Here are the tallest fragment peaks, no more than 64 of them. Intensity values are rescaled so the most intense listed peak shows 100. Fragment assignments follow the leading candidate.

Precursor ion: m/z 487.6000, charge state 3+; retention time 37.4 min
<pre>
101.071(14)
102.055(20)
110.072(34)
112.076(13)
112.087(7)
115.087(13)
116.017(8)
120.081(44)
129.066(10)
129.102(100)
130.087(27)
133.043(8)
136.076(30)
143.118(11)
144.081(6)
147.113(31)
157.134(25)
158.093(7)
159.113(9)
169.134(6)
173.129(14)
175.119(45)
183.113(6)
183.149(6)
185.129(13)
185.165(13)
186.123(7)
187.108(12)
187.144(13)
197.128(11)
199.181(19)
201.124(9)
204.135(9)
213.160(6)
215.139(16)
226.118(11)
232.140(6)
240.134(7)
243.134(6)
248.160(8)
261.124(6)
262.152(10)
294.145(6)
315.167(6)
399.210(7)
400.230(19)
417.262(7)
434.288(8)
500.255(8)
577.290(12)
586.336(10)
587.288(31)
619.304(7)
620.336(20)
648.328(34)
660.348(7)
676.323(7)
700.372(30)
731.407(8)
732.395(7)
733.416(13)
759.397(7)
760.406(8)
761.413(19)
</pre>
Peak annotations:
ion	m/z
Imm-H	110.07
Imm-R-NH3	112.09
Imm-F	120.08
Imm-C(cam)	133.04
y1-NH3	158.09
y1	175.12
y2	262.15
y5++	294.15
y3	399.21
b3-NH3	400.23
b3	417.26
y4	500.26
b4	577.29
y5	587.29
a5	620.34
b5	648.33
y6	700.37
a6	733.42
b6	761.41
What it could be:
1. RIFC(+57.02)AILSTHSR | 99%
Modifications: carbamidomethylation on C4
Elemental formula: C63H105N21O17S
Source protein: E1A-binding protein p400 (EP400, Q96L91)
Species: Homo sapiens
Precursor neutral mass: 1459.778 Da
Order taken from the database: R1-F3

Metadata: The sample is from Homo sapiens. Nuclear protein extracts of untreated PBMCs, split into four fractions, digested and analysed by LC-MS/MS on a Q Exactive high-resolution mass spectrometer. For digestion, trypsin was used. Fragmentation used: HCD.